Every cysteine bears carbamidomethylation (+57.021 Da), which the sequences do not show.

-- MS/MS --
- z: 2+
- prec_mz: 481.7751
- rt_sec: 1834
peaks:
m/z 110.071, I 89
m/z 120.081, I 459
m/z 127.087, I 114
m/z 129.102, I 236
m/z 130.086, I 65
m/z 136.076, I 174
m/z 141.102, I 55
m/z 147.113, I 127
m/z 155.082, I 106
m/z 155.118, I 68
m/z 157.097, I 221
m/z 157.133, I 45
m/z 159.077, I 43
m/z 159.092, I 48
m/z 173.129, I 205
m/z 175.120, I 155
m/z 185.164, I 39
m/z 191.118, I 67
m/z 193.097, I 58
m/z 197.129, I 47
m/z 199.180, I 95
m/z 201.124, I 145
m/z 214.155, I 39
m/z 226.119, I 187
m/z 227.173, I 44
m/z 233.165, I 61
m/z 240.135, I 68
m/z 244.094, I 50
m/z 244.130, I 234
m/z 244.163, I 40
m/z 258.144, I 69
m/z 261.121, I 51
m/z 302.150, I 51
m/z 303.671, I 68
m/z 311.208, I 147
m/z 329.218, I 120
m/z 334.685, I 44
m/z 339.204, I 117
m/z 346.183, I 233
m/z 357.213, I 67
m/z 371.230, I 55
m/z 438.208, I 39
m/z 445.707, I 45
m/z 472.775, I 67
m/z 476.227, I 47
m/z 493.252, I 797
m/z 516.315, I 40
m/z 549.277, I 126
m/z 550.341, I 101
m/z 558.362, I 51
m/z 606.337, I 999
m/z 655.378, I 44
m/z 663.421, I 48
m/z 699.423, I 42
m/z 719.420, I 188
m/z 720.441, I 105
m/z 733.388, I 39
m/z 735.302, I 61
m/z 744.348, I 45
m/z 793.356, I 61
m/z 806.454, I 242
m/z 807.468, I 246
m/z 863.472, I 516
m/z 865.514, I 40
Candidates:
1. VGSIIFGNR 0.99
Modified residues: none | Chemical formula: C43H71N13O12 | Error: +1.2 ppm | Explained intensity: 67% | Bonds covered: 7 of 8 | From protein: Pyridoxal phosphate homeostasis protein (PROSC, A0A8D2ZGM6) | Residues: 244-252 | Stretches of unproven order: G7-N8
Peak annotations: imm. F = 120.081, a2 = 129.102, b2 = 157.097, internal SI-CO = 173.129, y1 = 175.120, internal II-CO = 199.180, internal SI = 201.124, b3-H2O = 226.119, internal II = 227.173, internal GSI-H2O = 240.135, b3 = 244.130, internal GSI = 258.144, y5++ = 303.671, a4 = 329.218, b4-H2O = 339.204, y3 = 346.183, b4 = 357.213, internal GSII = 371.230, precursor-H2O++ = 472.775, y4-NH3 = 476.227, y4 = 493.252, y5 = 606.337, y6 = 719.420, y7 = 806.454, y8 = 863.472

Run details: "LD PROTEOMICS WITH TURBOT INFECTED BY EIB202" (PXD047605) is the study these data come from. Source organism: Scophthalmus maximus. Experimental condition: material: liver lipid droplets; time: 48 hours post-injection; treatment: PBS injection (control). The protease used was trypsin. Fragment spectra were generated by HCD and measured on Q Exactive HF.